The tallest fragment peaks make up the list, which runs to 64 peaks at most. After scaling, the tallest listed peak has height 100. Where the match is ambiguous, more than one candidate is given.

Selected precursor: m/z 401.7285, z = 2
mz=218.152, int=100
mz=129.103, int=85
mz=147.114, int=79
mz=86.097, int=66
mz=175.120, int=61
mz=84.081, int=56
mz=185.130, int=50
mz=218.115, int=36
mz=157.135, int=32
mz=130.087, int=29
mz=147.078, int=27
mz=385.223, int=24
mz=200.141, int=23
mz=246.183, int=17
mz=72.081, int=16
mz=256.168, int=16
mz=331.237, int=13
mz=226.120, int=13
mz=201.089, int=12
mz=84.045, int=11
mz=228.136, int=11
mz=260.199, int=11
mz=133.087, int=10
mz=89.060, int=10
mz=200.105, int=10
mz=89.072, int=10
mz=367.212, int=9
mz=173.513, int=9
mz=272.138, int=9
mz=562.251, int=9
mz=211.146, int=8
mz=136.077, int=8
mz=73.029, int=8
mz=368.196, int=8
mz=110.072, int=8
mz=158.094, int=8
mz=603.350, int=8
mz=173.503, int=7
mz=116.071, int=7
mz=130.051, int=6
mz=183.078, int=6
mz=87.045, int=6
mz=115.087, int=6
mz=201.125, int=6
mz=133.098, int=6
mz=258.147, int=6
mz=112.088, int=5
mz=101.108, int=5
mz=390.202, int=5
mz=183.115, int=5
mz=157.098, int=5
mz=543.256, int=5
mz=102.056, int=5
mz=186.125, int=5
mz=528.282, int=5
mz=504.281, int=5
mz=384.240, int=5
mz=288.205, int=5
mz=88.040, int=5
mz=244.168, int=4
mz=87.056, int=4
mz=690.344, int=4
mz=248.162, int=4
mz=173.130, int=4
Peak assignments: y1 = 147.114, y2 = 248.162, y5 = 504.281, y6 = 603.350, b2 = 200.105, y1-H2O = 129.103, y1-NH3 = 130.087, b2-NH3 = 183.078, imm(V) = 72.081, imm(Q-NH3) = 84.045, imm(K-NH3) = 84.081, imm(N) = 87.056, imm(K) = 101.108
First choice: AQVAANTK
Confidence: 0.80
Close rivals: anything else [0.20]

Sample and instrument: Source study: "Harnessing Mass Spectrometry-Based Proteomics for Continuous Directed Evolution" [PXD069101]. The sample under study is from Saccharomyces cerevisiae. Freeze-dried yeast cells lysed in SDS buffer with heat and sonication, SP3 trypsin digestion; nanoflow C18 reversed-phase LC (26 min gradient) on Orbitrap Fusion, DDA, label-free (MaxQuant LFQ). Sample details: method: nano C18 LC, Orbitrap Fusion DDA, label-free. Digest: trypsin. Fragmented using HCD.